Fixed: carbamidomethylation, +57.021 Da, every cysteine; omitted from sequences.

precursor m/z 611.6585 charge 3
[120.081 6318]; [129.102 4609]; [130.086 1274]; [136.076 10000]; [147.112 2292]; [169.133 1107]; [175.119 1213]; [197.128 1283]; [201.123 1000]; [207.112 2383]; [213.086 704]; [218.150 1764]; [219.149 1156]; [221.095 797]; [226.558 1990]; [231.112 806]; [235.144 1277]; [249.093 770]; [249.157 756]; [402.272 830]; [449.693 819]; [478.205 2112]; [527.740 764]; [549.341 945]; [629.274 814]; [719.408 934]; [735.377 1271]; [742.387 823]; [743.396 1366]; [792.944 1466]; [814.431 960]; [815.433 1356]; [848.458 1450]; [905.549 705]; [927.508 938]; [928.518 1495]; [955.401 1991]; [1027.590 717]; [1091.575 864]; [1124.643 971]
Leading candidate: M[Oxidation]TFEQFKDKIFALAK
Certainty: almost certain, 99%
Mods: oxidation on M1 | Elemental formula: C86H133N19O23S | Theoretical neutral mass: 1831.9542 Da | Mass error: -0.3 ppm | From protein: Zn-dependent protease-like protein (Ferpe_1908, H9UEL4) | Position in protein: 1-15 | Protein's organism: Fervidobacterium pennivorans | Measured neutral mass: 1831.954 Da | Order not shown by the fragments: M1-T2, E4-K7, D8-I10, A12-L13
Fragment assignments: {"y1": 147.112, "y2": 218.150, "y4": 402.272, "y5": 549.341, "y8": 905.549, "y12^2": 719.408, "y13^2": 792.944, "b2": 249.093, "y1-H2O": 129.102, "y1-NH3": 130.086, "y2-NH3": 201.123, "a2": 221.095, "imm. F": 120.081}

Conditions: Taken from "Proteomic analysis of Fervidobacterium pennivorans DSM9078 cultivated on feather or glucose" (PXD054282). The analysed material came from Fervidobacterium pennivorans DSM 9078. Experimental condition: strain: DSM 9078; genome: CP003260. Enzyme used for proteolysis: trypsin. Data were collected on Orbitrap Exploris 480.